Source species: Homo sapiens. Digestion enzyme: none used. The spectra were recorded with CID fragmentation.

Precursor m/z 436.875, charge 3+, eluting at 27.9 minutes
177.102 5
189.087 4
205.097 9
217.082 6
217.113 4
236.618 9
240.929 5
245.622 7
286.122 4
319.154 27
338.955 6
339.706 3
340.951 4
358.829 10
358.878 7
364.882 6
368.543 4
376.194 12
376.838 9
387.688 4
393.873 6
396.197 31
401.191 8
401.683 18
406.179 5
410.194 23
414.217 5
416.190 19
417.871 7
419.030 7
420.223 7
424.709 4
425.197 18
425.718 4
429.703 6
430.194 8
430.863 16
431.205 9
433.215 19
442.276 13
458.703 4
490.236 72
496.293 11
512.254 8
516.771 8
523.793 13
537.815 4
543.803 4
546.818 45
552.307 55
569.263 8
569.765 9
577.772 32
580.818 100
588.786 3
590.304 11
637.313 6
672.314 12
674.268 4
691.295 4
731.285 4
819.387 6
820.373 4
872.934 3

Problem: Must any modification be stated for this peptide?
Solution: No modifications to list.

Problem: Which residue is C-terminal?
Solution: Asparagine (N).

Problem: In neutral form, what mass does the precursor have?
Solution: The m/z less the proton mass (1.00728), all multiplied by 3, is 1307.603 Da.

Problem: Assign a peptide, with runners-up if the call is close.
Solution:
#1 GPMKSGNFGGSRN | confident

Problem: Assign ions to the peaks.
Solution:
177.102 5 int(FG-CO)
189.087 4 unknown
205.097 9 int(FG)
217.082 6 unknown
217.113 4 y4++
236.618 9 y5-H2O++
240.929 5 unknown
245.622 7 y5++
286.122 4 b3
319.154 27 y6++
338.955 6 unknown
339.706 3 unknown
340.951 4 unknown
358.829 10 unknown
358.878 7 unknown
364.882 6 unknown
368.543 4 unknown
376.194 12 y3
376.838 9 unknown
387.688 4 unknown
393.873 6 unknown
396.197 31 unknown
401.191 8 b8-H2O++
401.683 18 b8-NH3++
406.179 5 unknown
410.194 23 b8++
414.217 5 b4
416.190 19 y4-NH3
417.871 7 y12+++
419.030 7 unknown
420.223 7 unknown
424.709 4 unknown
425.197 18 unknown
425.718 4 unknown
429.703 6 b9-H2O++
430.194 8 b9-NH3++
430.863 16 unknown
431.205 9 unknown
433.215 19 y4
442.276 13 unknown
458.703 4 b10-NH3++
490.236 72 y5
496.293 11 unknown
512.254 8 y10++
516.771 8 unknown
523.793 13 unknown
537.815 4 unknown
543.803 4 unknown
546.818 45 unknown
552.307 55 unknown
569.263 8 y11-NH3++
569.765 9 y11-NH3++ isotope
577.772 32 y11++
580.818 100 unknown
588.786 3 b12++
590.304 11 unknown
637.313 6 unknown
672.314 12 b7
674.268 4 unknown
691.295 4 unknown
731.285 4 unknown
819.387 6 b8
820.373 4 unknown
872.934 3 unknown